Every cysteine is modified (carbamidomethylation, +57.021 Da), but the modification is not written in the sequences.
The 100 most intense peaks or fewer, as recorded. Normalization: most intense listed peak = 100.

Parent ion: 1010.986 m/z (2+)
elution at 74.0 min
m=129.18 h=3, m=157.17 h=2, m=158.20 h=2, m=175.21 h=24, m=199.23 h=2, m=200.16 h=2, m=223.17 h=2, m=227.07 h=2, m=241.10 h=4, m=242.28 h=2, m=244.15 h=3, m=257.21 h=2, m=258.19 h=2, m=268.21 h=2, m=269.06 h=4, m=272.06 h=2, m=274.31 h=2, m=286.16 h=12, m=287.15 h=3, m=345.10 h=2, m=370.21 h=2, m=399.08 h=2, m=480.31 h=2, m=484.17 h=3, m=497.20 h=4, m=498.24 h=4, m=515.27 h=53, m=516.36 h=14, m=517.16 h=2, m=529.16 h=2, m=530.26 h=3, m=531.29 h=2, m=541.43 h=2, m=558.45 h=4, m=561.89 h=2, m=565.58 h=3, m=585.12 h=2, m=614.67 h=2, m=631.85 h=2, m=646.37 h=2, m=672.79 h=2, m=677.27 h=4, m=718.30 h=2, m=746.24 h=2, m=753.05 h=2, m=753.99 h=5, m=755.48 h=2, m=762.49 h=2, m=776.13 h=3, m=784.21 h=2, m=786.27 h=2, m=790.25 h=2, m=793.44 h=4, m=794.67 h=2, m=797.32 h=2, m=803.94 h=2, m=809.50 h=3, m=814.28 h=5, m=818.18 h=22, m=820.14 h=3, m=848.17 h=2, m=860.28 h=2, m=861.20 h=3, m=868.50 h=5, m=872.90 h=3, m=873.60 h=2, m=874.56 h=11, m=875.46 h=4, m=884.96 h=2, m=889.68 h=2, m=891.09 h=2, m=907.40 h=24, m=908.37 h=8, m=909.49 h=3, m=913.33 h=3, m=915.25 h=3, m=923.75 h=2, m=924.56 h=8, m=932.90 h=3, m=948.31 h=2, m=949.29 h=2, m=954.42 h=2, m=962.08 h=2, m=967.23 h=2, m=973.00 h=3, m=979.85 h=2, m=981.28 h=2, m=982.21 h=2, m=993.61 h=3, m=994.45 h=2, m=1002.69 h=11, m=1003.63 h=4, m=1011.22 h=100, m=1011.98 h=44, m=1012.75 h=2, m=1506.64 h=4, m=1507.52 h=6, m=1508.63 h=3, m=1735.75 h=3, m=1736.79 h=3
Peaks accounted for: 129.18 -> a1 | 157.17 -> y1-H2O | 175.21 -> y1 | 257.21 -> y2-NH3 | 258.19 -> a2 | 268.21 -> b2-H2O | 269.06 -> b2-NH3 | 274.31 -> y2 | 286.16 -> b2 | 370.21 -> y3-NH3 | 497.20 -> y4-H2O | 498.24 -> y4-NH3 | 515.27 -> y4 | 516.36 -> y4 13C | 530.26 -> b4 | 672.79 -> y11^2+ | 677.27 -> b5 | 753.99 -> b12^2+ | 793.44 -> y6 | 797.32 -> b6-NH3 | 814.28 -> b6 | 818.18 -> b13^2+ | 868.50 -> y14^2+ | 874.56 -> b14^2+ | 907.40 -> y7 | 908.37 -> y7 13C | 932.90 -> y15^2+ | 1002.69 -> precursor-NH3^2+ | 1506.64 -> b12 | 1735.75 -> y14 | 1736.79 -> y14 13C
Possible identities:
1) REPFFHGQDNYDQLVR (firm)
Elemental formula: C90H129N27O27
Explained intensity: 45%

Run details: The proteins were cleaved with trypsin. The fragmentation method was HCD. MS2 resolution: low (0.5 m/z tolerance).